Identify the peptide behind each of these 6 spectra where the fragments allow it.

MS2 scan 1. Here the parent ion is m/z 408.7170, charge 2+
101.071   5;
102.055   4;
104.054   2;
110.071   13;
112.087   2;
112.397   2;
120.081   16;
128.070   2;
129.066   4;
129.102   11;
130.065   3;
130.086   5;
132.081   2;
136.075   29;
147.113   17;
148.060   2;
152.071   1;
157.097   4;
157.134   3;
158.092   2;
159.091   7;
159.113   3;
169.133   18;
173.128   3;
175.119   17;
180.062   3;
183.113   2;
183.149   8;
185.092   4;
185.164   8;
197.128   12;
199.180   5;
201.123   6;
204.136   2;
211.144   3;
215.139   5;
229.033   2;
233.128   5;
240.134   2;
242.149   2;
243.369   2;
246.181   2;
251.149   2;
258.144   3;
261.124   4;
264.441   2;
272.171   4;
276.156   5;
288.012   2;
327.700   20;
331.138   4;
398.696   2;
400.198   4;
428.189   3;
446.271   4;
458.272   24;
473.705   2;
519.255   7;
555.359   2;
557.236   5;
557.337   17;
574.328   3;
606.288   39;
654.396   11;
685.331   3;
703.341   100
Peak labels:
147.11: y1 +K
276.16: y2 +E
519.26: y4 +GW
606.29: y5 +S
703.34: y6 +P
211.14: b2 +LP
129.10: y1-H2O
130.09: y1-NH3
258.14: y2-H2O
685.33: y6-H2O
183.15: a2
400.20: parent-NH3++
331.14: internal SGW
557.24: internal PSGWE
102.06: Imm-E
159.09: Imm-W
First choice: LPSGWEK (high, 90%)
Formula: C38H57N9O11
Precursor mass error: +2.1 ppm
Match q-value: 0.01
Residues the ladder does not order: G4-W5

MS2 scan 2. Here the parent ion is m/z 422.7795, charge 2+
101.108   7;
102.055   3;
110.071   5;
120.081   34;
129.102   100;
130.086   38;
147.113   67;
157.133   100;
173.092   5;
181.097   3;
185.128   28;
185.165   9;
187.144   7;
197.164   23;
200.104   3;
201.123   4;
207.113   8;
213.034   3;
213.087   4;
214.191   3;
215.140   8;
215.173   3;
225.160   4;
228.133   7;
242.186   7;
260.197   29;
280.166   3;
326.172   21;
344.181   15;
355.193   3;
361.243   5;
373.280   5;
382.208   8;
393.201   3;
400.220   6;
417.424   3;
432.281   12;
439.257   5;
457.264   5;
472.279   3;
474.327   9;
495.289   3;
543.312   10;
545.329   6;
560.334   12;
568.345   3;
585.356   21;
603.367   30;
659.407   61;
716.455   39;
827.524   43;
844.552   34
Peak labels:
147.11: y1 +K
260.20: y2 +L
373.28: y3 +L
474.33: y4 +T
603.37: y5 +E
716.46: y6 +I
242.19: b2 +KI
472.28: b4 +ET
585.36: b5 +L
129.10: y1-H2O
130.09: y1-NH3
225.16: b2-NH3
101.11: a1
214.19: a2
844.55: parent
326.17: internal IET-H2O
344.18: internal IET
457.26: internal IETL
102.06: Imm-E
First choice: KIETLLK (high, 95%)
Formula: C39H73N9O11
Precursor mass error: +1.8 ppm
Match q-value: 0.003
Residues the ladder does not order: none

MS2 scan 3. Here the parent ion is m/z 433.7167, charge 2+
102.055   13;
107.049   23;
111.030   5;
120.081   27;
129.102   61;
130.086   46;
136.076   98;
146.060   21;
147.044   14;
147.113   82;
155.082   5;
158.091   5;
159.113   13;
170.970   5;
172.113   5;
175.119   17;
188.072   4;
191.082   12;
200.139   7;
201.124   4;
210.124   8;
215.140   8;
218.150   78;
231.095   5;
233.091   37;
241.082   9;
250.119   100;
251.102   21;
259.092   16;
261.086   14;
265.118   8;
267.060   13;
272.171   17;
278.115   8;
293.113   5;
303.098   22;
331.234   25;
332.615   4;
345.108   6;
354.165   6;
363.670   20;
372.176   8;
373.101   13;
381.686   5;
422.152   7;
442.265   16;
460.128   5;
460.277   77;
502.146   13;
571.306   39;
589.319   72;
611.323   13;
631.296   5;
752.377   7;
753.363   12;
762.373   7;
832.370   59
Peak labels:
147.11: y1 +K
218.15: y2 +A
331.23: y3 +I
460.28: y4 +E
589.32: y5 +E
752.38: y6 +Y
278.12: b2 +NY
129.10: y1-H2O
130.09: y1-NH3
200.14: y2-H2O
201.12: y2-NH3
442.27: y4-H2O
571.31: y5-H2O
261.09: b2-NH3
250.12: a2
231.10: internal EE-CO
241.08: internal EE-H2O
259.09: internal EE
265.12: internal YE-CO
293.11: internal YE
354.17: internal EEI-H2O
372.18: internal EEI
102.06: Imm-E
136.08: Imm-Y
First choice: NYEEIAK (very high, 98%)
Formula: C38H59N9O14
Precursor mass error: +0.8 ppm
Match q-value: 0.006
From protein: Tmed10 protein (tmed10, Q6NWI7)
Protein's organism: Danio rerio
Residues the ladder does not order: none

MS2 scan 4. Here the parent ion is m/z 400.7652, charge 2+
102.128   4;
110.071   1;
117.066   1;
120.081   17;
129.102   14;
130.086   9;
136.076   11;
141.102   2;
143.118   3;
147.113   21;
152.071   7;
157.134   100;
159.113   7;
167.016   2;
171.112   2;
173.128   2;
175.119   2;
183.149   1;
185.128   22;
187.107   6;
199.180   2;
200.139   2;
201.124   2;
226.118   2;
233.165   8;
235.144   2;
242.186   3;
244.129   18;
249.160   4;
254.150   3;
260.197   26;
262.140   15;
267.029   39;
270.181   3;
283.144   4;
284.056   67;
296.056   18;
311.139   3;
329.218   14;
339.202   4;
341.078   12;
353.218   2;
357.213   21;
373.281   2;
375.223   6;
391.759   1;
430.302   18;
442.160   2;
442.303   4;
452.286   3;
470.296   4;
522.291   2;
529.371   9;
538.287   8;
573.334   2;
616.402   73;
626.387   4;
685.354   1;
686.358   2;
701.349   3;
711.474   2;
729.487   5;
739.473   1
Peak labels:
147.11: y1 +K
260.20: y2 +I
373.28: y3 +L
430.30: y4 +G
529.37: y5 +V
616.40: y6 +S
729.49: y7 +L
185.13: b2 +AL
129.10: y1-H2O
130.09: y1-NH3
242.19: y2-H2O
711.47: y7-H2O
254.15: b3-H2O
353.22: b4-H2O
157.13: a2
391.76: parent-H2O++
143.12: internal GL-CO
159.11: internal SV-CO
171.11: internal GL
173.13: internal LS-CO
187.11: internal SV
201.12: internal LS
226.12: internal SVG-H2O
244.13: internal SVG
270.18: internal VGL
357.21: internal LSVG
First choice: ALSVGLIK (very high, 99%)
Formula: C37H69N9O10
Precursor mass error: -1.1 ppm
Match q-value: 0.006
From protein: 26S proteasome non-ATPase regulatory subunit 13 (psmd13, Q7ZU69)
Protein's organism: Danio rerio
Residues the ladder does not order: none

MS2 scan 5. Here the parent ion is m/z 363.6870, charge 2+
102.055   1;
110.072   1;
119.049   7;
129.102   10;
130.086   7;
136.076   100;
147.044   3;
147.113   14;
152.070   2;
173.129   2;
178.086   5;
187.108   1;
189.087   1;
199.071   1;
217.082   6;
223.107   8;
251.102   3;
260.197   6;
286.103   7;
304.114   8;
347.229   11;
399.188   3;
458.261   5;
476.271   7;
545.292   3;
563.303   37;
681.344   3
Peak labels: -
First choice: no reliable match

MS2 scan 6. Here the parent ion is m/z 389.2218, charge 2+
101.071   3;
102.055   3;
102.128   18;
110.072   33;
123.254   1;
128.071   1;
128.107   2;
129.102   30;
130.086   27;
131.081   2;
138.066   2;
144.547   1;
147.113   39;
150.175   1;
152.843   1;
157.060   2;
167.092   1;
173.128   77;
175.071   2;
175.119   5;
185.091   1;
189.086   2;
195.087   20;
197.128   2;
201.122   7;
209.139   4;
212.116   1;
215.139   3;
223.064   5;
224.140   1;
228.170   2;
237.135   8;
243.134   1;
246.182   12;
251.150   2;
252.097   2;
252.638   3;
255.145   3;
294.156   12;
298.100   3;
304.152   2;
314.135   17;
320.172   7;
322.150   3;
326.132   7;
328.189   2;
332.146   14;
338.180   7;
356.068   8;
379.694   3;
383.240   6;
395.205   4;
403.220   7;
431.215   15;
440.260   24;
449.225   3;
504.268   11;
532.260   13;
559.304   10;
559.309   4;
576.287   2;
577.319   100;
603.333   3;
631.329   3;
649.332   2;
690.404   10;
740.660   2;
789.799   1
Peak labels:
147.11: y1 +K
246.18: y2 +V
383.24: y3 +H
440.26: y4 +G
577.32: y5 +H
690.40: y6 +L
201.12: b2 +SL
338.18: b3 +H
395.21: b4 +G
532.26: b5 +H
631.33: b6 +V
129.10: y1-H2O
130.09: y1-NH3
228.17: y2-H2O
320.17: b3-H2O
173.13: a2
504.27: a5
603.33: a6
167.09: internal HG-CO
195.09: internal HG
209.14: internal HV-CO
237.14: internal HV
251.15: internal LH
294.16: internal GHV
332.15: internal HGH
431.22: internal HGHV
110.07: Imm-H
First choice: SLHGHVK (high, 95%)
Formula: C34H56N12O9
Precursor mass error: -0.4 ppm
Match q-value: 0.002
From protein: Slow myosin heavy chain 1 isoform X1 (smyhc1, A0ACD6B7H9)
Protein's organism: Danio rerio
Residues the ladder does not order: none

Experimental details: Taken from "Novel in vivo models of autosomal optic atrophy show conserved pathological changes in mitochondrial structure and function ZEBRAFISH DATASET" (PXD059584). The sample was taken from Danio rerio. The sample: material: larval heads. The protease used was trypsin. Measurements were performed with Q Exactive as the instrument. Charge deconvolution was applied to those fragments whose charge was readable.